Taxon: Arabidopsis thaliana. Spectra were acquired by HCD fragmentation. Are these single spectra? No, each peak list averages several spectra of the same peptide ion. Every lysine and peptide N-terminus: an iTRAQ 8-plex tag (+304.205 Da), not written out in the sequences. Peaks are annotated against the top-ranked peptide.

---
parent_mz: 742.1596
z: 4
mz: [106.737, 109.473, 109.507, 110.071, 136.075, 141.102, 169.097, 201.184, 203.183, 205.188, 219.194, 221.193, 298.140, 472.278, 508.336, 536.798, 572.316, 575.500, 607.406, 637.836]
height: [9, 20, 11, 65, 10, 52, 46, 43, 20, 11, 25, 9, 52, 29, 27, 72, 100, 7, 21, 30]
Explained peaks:
| m/z | ion |
|---|---|
| 508.336 | y2 +GK |
| 607.406 | y3 +V |
| 472.278 | b6^2+ |
| 536.798 | b7^2+ +E |
| 572.316 | b8^2+ +A |
| 637.836 | b9^2+ +M |
| 141.102 | internal-PA-28 |
| 169.097 | internal-PA |
| 298.140 | internal-PAE |
| 110.071 | imm H |
ID: TLTSVHEAMLEDVAFPAEIVGK, probability 90%
Elemental formula: C119[13C]14H217N31[15N]2O40S
Calculated monoisotopic mass: 2964.6092 Da
Bonds covered: 6 of 21
Organism: Arabidopsis thaliana
Order not shown by the fragments: T1-H6, L10-I19, G21-K22